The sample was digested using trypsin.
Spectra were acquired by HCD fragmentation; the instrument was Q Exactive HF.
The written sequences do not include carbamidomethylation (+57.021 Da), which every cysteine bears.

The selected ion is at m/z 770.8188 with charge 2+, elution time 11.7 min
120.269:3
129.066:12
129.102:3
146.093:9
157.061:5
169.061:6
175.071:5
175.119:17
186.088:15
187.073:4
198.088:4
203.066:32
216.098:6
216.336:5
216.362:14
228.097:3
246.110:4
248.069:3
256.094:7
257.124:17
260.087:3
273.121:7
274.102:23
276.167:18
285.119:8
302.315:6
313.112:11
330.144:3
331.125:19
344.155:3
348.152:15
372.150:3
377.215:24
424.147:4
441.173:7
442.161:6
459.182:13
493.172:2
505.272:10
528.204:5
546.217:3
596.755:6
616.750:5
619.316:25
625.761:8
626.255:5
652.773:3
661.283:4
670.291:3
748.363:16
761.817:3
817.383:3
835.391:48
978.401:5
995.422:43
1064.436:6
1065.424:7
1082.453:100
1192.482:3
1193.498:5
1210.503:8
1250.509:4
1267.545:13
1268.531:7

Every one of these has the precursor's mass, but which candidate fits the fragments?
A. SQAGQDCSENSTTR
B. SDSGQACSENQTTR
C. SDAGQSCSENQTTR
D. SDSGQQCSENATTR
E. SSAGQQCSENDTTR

Select C (SDAGQSCSENQTTR).

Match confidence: 99%
Peak assignments: 129.066 [int. AG], 175.071 [a2], 175.119 [y1], 186.088 [int. GQ], 187.073 [int. DA], 198.088 [int. QS-H2O], 203.066 [b2], 216.098 [int. QS], 246.110 [a3], 248.069 [int. SC], 256.094 [b3-H2O], 257.124 [int. AGQ], 273.121 [int. GQS], 274.102 [b3], 276.167 [y2], 313.112 [b4-H2O], 331.125 [b4], 344.155 [int. NQT], 372.150 [int. ENQ], 377.215 [y3], 441.173 [b5-H2O], 442.161 [b5-NH3], 459.182 [b5], 505.272 [y4], 528.204 [b6-H2O], 546.217 [b6], 596.755 [y10-H2O 2+], 619.316 [y5], 625.761 [y11-NH3 2+], 748.363 [y6], 761.817 [parent-H2O 2+], 817.383 [y7-H2O], 835.391 [y7], 978.401 [y8-NH3], 995.422 [y8], 1064.436 [y9-H2O], 1065.424 [y9-NH3], 1082.453 [y9], 1210.503 [y10], 1250.509 [y11-NH3], 1267.545 [y11]